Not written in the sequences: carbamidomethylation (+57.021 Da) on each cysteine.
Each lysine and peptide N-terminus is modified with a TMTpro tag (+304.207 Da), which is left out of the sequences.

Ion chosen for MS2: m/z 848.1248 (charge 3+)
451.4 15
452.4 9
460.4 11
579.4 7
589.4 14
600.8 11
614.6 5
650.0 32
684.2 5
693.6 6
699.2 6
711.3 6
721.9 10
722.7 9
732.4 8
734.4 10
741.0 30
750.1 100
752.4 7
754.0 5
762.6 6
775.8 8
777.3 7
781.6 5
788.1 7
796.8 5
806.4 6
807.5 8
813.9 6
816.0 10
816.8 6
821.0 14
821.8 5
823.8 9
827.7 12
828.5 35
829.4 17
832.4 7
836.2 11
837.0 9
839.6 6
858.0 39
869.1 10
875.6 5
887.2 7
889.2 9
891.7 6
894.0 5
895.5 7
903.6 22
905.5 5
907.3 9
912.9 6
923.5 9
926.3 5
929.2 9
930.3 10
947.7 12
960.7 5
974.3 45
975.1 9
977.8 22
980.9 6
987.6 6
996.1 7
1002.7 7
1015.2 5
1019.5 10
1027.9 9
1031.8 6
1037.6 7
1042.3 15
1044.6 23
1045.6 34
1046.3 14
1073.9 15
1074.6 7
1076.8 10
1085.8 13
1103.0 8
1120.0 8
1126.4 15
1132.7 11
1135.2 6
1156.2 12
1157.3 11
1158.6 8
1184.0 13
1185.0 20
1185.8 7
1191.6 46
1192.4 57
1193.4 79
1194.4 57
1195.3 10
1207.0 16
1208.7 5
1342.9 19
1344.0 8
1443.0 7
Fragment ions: 460.4 = y4, 589.4 = y5, 1019.5 = y9, 1132.7 = y10, 1342.9 = y12, 750.1 = y13²⁺, 807.5 = y14²⁺, 858.0 = y15²⁺, 1046.3 = y18²⁺, 828.5 = b4, 1044.6 = b6, 600.8 = b7²⁺, 762.6 = b10²⁺, 977.8 = b14²⁺, 1042.3 = b15²⁺, 1085.8 = b16²⁺, 1135.2 = b17²⁺, 1185.0 = b18²⁺, 1076.8 = b16-H2O²⁺, 1126.4 = b17-H2O²⁺, 829.4 = b4 isotope, 1344.0 = y12 isotope
Putative IDs:
1) FNFDTDRPLLSTLEESVVR, 0.99
Modifications: only the fixed ones; Chemical formula: C107[13C]7H181N27[15N]2O36; Calculated mass: 2541.3400 Da; Backbone bonds with an ion: 12 of 18; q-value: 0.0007

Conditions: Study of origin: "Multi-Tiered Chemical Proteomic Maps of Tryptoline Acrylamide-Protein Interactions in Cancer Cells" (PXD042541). Species of origin: Homo sapiens. Experimental condition: strain: Ramos; material: cells. Enzymatic digestion was performed using trypsin. Peptide fragmentation: CID. Low-resolution MS/MS; allow 0.5 m/z on fragment masses.